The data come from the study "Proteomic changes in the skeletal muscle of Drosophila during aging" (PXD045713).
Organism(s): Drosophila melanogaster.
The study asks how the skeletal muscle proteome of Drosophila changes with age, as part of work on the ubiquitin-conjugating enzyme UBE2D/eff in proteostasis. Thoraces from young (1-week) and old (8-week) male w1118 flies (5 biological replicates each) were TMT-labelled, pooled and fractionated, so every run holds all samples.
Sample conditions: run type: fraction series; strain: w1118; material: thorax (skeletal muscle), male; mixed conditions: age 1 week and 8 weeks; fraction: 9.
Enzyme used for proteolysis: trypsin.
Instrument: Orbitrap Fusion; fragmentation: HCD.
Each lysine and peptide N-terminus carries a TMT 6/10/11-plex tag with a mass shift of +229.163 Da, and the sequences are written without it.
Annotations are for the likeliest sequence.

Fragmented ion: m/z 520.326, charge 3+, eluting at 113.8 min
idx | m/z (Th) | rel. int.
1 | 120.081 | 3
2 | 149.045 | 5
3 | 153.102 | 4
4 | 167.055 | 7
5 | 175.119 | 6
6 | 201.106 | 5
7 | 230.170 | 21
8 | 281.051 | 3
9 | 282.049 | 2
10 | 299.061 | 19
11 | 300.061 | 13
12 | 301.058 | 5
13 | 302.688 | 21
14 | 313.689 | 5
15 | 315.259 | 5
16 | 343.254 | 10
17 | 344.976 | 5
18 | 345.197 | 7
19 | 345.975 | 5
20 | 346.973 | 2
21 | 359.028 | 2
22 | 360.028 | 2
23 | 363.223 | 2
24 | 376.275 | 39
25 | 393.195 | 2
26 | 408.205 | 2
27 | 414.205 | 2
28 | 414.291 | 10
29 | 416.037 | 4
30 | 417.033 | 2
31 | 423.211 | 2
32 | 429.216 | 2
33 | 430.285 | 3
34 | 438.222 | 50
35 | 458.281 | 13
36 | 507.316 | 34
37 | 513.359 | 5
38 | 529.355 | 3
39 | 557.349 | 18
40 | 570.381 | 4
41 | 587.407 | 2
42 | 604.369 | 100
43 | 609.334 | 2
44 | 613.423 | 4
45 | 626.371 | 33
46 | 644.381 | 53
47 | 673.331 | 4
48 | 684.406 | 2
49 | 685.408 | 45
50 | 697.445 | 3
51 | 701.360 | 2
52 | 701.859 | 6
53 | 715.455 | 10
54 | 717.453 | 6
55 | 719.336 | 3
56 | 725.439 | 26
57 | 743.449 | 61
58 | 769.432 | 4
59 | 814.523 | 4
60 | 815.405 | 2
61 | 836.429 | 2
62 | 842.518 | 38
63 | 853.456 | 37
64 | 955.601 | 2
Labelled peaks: 376.275 y1 +K, 507.316 y2 +M, 604.369 y3 +P, 302.688 y3++, 717.453 y4 +I, 345.197 b1 +D, 458.281 b2 +L, 557.349 b3 +V, 644.381 b4 +S, 743.449 b5 +V, 842.518 b6 +V, 955.601 b7 +I, 626.371 b4-H2O, 725.439 b5-H2O, 430.285 a2, 529.355 a3, 715.455 a5, 814.523 a6, 230.170 intact tag
Best match: DLVSVVIPMK
Conf.: near certain
Runners-up: nothing close
Mods: only the fixed ones | Theoretical neutral mass: 1557.9570 Da | Intensity explained: 61% | Bond coverage: 9 of 9 | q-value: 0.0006 | Organism: Drosophila melanogaster